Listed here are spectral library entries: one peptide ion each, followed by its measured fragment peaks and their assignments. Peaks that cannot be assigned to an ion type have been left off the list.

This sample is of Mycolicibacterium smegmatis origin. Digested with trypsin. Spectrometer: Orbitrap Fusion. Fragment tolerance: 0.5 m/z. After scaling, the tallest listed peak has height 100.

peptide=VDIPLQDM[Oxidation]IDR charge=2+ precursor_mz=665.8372
BEGIN PEAKS
    1003.5 (100) y8
    502.4 (87) y8²⁺
    793.4 (62) y6
    175.1 (56) y1
    215.0 (55) b2
    1004.5 (47) y8 iso1
    187.1 (41) a2
    550.3 (28) y4
    328.1 (24) b3
    906.3 (23) y7
    403.3 (18) y3
END PEAKS
Confidence: secure, 99%

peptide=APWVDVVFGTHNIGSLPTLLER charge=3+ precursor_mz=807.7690
BEGIN PEAKS
    985.6 (100) y9
    159.1 (69) W immonium
    728.5 (65) y6
    355.2 (54) b3
    141.1 (52) a2
    169.1 (48) b2
    986.6 (48) y9 iso1
    1034.3 (44) y19²⁺
    1098.7 (42) y10
    175.1 (39) y1
    984.7 (36) y18²⁺
    828.1 (32) y15²⁺
    877.7 (29) y16²⁺
    1212.7 (26) y11
    1127.4 (24) y20²⁺
    729.4 (24) y6 iso1
    1099.6 (23) y10 iso1
    675.6 (23) y12²⁺
    286.2 (21) y2-H2O
    417.3 (21) y3
    868.7 (21) y16-H2O²⁺
    454.2 (20) b4
    426.3 (19) a4
    668.4 (19) b6
    605.3 (17) b11²⁺
    717.0 (16) y13-H2O²⁺
    662.6 (16) b12²⁺
    1349.9 (15) y12
    841.6 (15) y7
    928.5 (15) y8
END PEAKS
Confidence: secure, 99%